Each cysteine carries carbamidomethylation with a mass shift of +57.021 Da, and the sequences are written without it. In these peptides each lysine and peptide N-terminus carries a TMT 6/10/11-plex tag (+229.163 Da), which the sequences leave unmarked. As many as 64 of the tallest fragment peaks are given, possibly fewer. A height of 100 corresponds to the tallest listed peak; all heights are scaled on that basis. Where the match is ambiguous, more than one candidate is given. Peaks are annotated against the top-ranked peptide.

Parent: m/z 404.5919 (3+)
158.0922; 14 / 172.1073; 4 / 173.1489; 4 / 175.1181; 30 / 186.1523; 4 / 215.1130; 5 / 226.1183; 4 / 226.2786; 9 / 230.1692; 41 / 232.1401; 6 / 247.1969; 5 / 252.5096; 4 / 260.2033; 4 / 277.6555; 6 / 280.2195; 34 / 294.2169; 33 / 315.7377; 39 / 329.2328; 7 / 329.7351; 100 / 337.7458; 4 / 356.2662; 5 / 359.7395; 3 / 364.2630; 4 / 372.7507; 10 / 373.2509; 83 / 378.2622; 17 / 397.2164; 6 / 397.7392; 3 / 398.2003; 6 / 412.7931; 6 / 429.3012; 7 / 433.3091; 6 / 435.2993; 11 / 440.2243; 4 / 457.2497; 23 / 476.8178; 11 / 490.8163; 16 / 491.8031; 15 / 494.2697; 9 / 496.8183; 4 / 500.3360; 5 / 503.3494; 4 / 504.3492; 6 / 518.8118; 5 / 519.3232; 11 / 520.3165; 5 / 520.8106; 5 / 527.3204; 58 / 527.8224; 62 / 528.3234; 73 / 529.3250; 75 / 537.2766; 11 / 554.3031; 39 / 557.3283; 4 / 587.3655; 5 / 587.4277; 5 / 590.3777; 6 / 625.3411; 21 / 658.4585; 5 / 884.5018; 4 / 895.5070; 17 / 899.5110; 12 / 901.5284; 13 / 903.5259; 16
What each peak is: y_1 +R 175.1181; y_2 +G 232.1401; y_4 +PQ 457.2497; y_5 +P 554.3031; y_5^2 277.6555; y_6 +A 625.3411; b_1 +K 587.4277; b_1^2 294.2169; b_2 +A 658.4585; b_2^2 329.7351; b_3^2 +P 378.2622; b_5^2 +PQ 490.8163; b_6^2 +G 519.3232; y_1-17 158.0922; y_2-17 215.1130; y_4-17 440.2243; y_5-17 537.2766; tag ion 230.1692
Sequences that fit:
1) KAPPQGR (confidence 0.99)
PTMs: only the fixed ones
Elemental formula: C48[13C]8H96N14[15N]2O13
Calculated monoisotopic mass: 1210.7552 Da
Precursor error: -1.1 ppm
Bonds covered: 5 of 6
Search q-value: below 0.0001
Protein: Vesicle-fusing ATPase (NSF, P46459)
Location: 632-638
Measured neutral mass: 1210.754 Da

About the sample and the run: Species sampled: Homo sapiens. Sample details: strain: SaOS-2; material: osteosarcoma cells; tmt mix: MST4 overexpression and empty vector control, three replicates each. Peptides were generated by digestion with trypsin. Recorded with HCD fragmentation (instrument: Orbitrap Fusion).